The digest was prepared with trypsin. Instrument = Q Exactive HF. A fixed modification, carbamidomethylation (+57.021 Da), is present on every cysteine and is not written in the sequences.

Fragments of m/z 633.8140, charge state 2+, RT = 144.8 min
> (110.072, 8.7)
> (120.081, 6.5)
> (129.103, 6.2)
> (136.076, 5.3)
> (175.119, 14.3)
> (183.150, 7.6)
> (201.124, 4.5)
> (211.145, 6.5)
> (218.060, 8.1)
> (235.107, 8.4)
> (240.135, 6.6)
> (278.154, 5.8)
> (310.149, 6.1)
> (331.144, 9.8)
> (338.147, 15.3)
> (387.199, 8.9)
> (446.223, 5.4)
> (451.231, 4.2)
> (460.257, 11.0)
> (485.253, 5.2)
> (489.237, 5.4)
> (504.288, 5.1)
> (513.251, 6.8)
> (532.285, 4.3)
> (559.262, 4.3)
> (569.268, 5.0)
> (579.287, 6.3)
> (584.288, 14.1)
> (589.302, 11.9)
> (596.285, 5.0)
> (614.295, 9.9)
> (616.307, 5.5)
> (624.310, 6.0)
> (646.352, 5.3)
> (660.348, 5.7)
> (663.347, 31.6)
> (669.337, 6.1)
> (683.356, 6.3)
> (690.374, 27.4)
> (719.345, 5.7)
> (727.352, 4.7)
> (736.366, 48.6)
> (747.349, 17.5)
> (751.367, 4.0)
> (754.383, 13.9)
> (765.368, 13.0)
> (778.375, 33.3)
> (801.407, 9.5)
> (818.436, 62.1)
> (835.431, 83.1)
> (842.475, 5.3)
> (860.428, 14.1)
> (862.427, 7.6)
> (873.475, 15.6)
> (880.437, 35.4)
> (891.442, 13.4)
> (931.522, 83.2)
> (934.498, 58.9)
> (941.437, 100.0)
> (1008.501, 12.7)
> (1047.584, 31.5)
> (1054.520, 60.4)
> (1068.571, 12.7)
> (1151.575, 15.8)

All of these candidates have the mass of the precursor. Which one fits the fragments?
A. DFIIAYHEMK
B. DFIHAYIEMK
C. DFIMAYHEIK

DFIHAYIEMK, candidate B. Series b and y, matched ions: 5 for A, 10 for B and 3 for C.

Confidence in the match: confident
Marked peaks: y6-H2O 736.366 | b6 747.349 | y9 1151.575 | b5 584.288 | b7 860.428 | y6 754.383 | y7 891.442 | imm(H) 110.072 | a2 235.107 | b4 513.251 | imm(F) 120.081 | y5 683.356 | y1-H2O 129.103 | y2 278.154 | y7²⁺ 446.223 | imm(Y) 136.076 | a4 485.253